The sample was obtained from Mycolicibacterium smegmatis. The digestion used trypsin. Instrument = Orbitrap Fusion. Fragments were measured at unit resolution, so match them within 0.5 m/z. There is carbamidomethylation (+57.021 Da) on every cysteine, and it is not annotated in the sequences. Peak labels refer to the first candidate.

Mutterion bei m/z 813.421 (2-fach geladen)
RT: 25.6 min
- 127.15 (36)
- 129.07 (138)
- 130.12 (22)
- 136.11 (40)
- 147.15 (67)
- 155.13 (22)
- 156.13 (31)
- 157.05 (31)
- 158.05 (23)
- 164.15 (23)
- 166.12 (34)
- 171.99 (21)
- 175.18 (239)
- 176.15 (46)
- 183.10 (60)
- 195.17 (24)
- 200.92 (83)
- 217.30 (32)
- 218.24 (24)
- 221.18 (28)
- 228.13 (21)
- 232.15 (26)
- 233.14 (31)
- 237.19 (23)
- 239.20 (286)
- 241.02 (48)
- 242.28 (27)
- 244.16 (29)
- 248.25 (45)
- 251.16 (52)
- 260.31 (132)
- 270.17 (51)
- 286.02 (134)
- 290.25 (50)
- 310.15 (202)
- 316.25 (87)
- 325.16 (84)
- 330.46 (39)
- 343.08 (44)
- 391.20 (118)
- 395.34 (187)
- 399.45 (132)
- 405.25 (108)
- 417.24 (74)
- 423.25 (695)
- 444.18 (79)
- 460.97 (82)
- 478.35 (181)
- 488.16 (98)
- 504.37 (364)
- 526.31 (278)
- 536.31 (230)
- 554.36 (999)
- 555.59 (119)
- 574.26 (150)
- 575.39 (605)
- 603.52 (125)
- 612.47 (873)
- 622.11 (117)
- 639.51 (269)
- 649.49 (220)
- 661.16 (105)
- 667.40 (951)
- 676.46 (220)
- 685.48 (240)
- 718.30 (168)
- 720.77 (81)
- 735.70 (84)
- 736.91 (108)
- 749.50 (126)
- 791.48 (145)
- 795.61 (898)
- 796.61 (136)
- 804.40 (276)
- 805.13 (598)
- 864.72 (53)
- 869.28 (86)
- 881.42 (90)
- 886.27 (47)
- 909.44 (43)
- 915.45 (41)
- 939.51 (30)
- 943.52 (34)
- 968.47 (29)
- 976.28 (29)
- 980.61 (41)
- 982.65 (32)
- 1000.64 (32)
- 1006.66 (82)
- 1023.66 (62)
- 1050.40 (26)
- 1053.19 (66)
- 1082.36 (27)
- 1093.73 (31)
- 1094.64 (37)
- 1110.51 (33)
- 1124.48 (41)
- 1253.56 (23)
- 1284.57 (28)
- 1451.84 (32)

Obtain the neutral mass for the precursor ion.
Neutral mass: 1624.827 Da; formula: (m/z − 1.00728) × 2.

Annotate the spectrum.
175.18 y1 +R; 444.18 y3 +LR; 1023.66 y8; 1110.51 y9 +S; 612.47 y10++ +L; 200.92 b2 +VT; 939.51 b9; 1451.84 b13; 183.10 b2-H2O; 270.17 b3-H2O; 260.31 a3; 488.16 a5; 575.39 a6; 603.52 b6 or y10-H2O++; 804.40 precursor-H2O++

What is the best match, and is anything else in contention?
VTSDLSHAQNELRR
How sure: high, 99%

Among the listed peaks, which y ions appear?
y1, y3, y8, y9 and y10.